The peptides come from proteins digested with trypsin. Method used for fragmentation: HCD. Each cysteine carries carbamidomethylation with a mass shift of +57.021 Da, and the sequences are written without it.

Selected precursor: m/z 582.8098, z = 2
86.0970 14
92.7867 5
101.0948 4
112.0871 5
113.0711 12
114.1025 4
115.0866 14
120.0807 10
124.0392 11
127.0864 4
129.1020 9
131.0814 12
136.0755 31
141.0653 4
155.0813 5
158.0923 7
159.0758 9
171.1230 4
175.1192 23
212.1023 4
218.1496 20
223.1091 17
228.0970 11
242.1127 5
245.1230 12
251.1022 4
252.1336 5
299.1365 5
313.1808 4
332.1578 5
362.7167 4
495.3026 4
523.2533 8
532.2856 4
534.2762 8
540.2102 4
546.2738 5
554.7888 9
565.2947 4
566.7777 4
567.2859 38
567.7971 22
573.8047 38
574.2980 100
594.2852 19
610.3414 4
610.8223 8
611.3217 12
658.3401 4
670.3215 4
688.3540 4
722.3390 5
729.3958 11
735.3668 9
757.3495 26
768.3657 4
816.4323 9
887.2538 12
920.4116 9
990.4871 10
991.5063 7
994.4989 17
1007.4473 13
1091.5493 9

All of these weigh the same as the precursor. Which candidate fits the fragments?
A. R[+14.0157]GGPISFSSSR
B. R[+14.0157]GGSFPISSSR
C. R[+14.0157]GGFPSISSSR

R[+14.0157]GGPISFSSSR, listed as A. Ion types: b and y; matched: 7 for A, 5 for B and 5 for C.

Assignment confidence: very likely
Ions assigned: 175.1192 y1, 670.3215 y6, 994.4989 y10, 495.3026 b5, 729.3958 b7, 816.4323 b8, 990.4871 b10, 158.0923 y1-NH3, 245.1230 y2-NH3, 332.1578 y3-NH3, 573.8047 prec-H2O++, 574.2980 prec-NH3++, 212.1023 int GGP, 86.0970 imm(L/I), 112.0871 imm(R-NH3), 120.0807 imm(F)